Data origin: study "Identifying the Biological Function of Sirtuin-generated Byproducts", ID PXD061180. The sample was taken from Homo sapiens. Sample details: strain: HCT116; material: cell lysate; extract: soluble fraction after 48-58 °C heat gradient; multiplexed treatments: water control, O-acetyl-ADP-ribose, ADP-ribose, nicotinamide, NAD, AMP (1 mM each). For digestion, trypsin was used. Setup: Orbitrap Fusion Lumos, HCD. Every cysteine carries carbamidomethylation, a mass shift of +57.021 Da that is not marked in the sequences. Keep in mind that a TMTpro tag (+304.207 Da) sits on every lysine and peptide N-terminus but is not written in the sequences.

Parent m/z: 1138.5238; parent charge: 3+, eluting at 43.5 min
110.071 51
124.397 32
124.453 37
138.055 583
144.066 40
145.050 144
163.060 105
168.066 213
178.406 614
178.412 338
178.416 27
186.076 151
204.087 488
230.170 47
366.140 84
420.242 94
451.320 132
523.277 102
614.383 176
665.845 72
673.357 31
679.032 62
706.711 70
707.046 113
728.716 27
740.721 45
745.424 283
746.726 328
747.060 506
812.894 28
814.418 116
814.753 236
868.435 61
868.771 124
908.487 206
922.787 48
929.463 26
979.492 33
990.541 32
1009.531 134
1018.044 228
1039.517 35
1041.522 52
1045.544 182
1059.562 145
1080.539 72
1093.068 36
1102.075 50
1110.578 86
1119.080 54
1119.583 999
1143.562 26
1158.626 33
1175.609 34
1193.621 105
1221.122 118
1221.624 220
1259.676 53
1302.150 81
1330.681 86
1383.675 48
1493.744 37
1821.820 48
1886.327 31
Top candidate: DLN[Glycan:HexNAc2Hex6]ETIHYMYK - fairly high, 90%
Modifications: an N-glycan of composition HexNAc2Hex6 on N3
Chemical formula: C132[13C]14H231N19[15N]4O66S
Mass error: -0.1 ppm
Share of listed intensity explained: 68%
Backbone bonds with an ion: 8 of 10
Protein's organism: Homo sapiens
Explained peaks: 110.07 = imm H; 138.06 = HexNAc fragment; 144.07 = HexNAc fragment; 168.07 = HexNAc-2H2O; 186.08 = HexNAc-H2O; 204.09 = HexNAc; 366.14 = HexHexNAc; 420.24 = b1; 451.32 = y1; 523.28 = y5(2+); 614.38 = y2; 679.03 = Y0(3+); 745.42 = y3; 746.73 = Y1(3+); 747.06 = Y1(3+)+i; 814.42 = Y2(3+); 814.75 = Y2(3+)+i; 868.44 = Y3(3+); 868.77 = Y3(3+)+i; 908.49 = y4; 990.54 = b6; 1018.04 = Y0(2+); 1045.54 = y5; 1110.58 = b7-NH3; 1119.58 = Y1(2+); 1158.63 = y6; 1221.12 = Y2(2+); 1221.62 = Y2(2+)+i; 1259.68 = y7; 1302.15 = Y3(2+)